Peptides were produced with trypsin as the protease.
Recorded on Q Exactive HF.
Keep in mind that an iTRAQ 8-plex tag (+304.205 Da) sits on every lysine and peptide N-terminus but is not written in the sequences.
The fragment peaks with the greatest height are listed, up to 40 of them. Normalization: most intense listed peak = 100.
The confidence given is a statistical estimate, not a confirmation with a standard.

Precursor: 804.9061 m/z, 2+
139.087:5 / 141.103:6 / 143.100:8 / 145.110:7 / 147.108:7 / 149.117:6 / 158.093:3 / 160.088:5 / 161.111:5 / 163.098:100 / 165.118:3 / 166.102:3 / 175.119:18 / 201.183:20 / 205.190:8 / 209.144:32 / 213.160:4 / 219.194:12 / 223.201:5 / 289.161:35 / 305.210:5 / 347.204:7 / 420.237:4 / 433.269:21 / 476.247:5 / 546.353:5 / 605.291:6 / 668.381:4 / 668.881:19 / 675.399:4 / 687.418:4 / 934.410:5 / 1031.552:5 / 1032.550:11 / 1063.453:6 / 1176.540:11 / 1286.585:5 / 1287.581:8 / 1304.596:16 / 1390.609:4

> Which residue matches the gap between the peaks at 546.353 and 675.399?
The spacing comes out at 129.046. That corresponds to glutamate (E), residue mass 129.043.

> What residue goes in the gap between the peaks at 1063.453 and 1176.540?
The gap is 113.087, which matches leucine or isoleucine (L/I), residue mass 113.084.

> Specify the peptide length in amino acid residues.
Residues: 11.

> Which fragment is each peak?
y1 +R (175.119), y3 +AT (347.204), y4 +E (476.247), y5 +E (605.291), y8 +EAE (934.410), y9 +E (1063.453), y10 +L (1176.540), b1 +Q (433.269), b2 +L (546.353), b3 +E (675.399), y1-17 (158.093), tag ion (305.210)

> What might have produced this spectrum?
QLEEAEEEATR, 99%

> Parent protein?
Myosin, heavy chain 10, non-muscle (A0A3Q1G966), residues 1927 to 1937 (shared; other genes: 2).

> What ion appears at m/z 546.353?
What appears at m/z 546.353 is b2, namely the first 2 residues (QL), charge 1+.

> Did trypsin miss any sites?
There are none.